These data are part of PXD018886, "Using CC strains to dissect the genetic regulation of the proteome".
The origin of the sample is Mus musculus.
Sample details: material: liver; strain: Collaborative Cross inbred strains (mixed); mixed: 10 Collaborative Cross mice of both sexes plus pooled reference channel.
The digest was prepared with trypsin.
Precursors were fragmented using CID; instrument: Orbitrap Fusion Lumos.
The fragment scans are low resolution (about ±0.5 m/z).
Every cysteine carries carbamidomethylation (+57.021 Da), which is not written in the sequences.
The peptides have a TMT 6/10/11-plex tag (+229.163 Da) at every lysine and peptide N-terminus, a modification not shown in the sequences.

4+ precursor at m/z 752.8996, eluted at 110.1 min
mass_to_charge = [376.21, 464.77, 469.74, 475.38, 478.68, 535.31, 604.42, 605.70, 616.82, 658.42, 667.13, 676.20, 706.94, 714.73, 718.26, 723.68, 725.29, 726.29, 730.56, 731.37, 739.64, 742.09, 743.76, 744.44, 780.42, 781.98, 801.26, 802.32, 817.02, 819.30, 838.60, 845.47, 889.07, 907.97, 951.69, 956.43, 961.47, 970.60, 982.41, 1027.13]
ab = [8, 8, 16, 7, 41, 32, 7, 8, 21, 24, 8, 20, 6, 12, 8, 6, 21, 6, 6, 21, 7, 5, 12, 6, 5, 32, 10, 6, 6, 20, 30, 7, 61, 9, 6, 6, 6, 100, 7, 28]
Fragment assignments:
mz,ion
970.60,y14^2
889.07,y13^2 or y20^3
478.68,b6^2
781.98,y11^2
535.31,b7^2
838.60,y12^2
1027.13,y15^2
725.29,y10^2
616.82,b8^2
676.20,y9^2 or b15^3
819.30,b5
714.73,b10-H2O^2 or b16^3
801.26,b5-H2O
907.97,b13^2
718.26,b4
376.21,y1
982.41,y6
604.42,y3
475.38,y2
802.32,b5-H2O iso1
961.47,y14-H2O^2
780.42,b11^2
Leading candidate: DD[Dehydrated]EFTHLYTLIVRPDNTYEVK [0.30]; or D[Dehydrated]DEFTHLYTLIVRPDNTYEVK [0.30]; or DDE[Dehydrated]FTHLYTLIVRPDNTYEVK [0.15]; or DDEFT[Dehydrated]HLYTLIVRPDNTYEVK [0.10]
These differ only in where the modification sits.
Observed mass: 3007.569 Da